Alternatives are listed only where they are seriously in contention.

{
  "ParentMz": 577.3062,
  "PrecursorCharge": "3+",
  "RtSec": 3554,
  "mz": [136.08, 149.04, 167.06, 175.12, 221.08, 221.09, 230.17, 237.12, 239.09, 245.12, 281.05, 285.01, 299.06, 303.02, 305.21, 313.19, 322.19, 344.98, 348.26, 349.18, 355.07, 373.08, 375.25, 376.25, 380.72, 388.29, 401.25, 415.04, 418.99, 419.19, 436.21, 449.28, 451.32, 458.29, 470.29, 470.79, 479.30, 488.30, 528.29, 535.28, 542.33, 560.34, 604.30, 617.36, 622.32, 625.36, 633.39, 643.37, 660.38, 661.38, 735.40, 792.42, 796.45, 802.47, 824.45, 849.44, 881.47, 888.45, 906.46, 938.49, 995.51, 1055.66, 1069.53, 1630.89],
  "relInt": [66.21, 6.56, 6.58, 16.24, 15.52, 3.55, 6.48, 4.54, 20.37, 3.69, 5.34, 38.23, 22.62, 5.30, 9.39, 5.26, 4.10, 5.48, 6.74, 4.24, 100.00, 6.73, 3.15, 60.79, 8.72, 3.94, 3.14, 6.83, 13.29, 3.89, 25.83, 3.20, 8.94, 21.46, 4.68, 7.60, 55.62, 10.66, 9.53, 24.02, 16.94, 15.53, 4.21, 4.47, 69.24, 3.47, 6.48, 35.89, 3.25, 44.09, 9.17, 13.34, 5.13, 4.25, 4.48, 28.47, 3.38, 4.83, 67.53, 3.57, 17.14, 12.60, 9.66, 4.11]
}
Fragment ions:
| m/z | ion |
|---|---|
| 175.12 | y1 |
| 349.18 | y3 |
| 436.21 | y4 |
| 535.28 | y5 |
| 622.32 | y6 |
| 735.40 | y7 |
| 792.42 | y8 |
| 849.44 | y9 |
| 906.46 | y10 |
| 1069.53 | y11 |
| 376.25 | b1 |
| 560.34 | b3 |
| 661.38 | b4 |
| 824.45 | b5 |
| 881.47 | b6 |
| 938.49 | b7 |
| 995.51 | b8 |
| 245.12 | y2-NH3 |
| 419.19 | y4-NH3 |
| 604.30 | y6-H2O |
| 888.45 | y10-H2O |
| 542.33 | b3-H2O |
| 643.37 | b4-H2O |
| 348.26 | a1 |
| 633.39 | a4 |
| 796.45 | a5 |
| 221.09 | internal-YG |
| 136.08 | immonium Y |
| 305.21 | tag ion |
Shortlist:
* (+304.21)-APSTYGGGLSVSSSR [0.99]
PTMs: a TMTpro tag on the N-terminus
Formula: C67[13C]7H121N19[15N]2O26
Calculated mass: 1728.8967 Da
Mass error: +0.0 ppm
Explained intensity: 57%
Cleavages seen: 12 of 14
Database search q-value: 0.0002
From protein: Keratin, type I cytoskeletal 14 (KRT14, P02533)
Species: Homo sapiens
Residues whose order the peaks leave open: P2-S3

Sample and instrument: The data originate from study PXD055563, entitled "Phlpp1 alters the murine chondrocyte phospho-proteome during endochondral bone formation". The sample is from Mus musculus. Cell lysis in SDS/TEAB, S-trap trypsin digestion, TMTpro labelling, basic pH fractionation into 12 concatenated fractions; part analysed as total proteome, rest Fe-NTA phosphopeptide enriched; nanoLC C18 120 min gradient, Orbitrap Eclipse DDA. Recorded for this sample: material: chondrocytes; extract: phosphopeptide enriched (Fe-NTA); fraction: 03. The proteins were cleaved with trypsin.